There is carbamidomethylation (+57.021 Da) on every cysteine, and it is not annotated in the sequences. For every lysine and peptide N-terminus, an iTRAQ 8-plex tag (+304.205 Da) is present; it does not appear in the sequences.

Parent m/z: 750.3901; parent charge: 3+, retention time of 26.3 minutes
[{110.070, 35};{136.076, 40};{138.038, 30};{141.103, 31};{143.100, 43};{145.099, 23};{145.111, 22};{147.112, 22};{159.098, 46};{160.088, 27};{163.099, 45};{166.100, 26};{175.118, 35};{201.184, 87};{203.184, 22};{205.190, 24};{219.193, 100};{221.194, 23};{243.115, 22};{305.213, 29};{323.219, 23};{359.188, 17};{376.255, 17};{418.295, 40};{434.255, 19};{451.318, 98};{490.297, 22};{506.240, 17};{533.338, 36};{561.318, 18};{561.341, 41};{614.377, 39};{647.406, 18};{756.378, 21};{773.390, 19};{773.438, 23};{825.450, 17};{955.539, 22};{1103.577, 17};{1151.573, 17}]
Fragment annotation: y1 451.318, y2 614.377, b2 490.297, b5-NH3 756.378, a3 533.338, immonium Y 136.076, intact tag 305.213
Call: QGAPDLSEFGDDVYK 60%
Measured neutral mass: 2248.148 Da

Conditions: The analysed material came from Arachis hypogaea. Recorded for this sample: run type: fraction series; material: shell; extract: high-pH reversed-phase peptide fraction; itraq channels: mixed treatment conditions. Digestion enzyme: trypsin. Measurements were performed with TripleTOF 5600 as the instrument.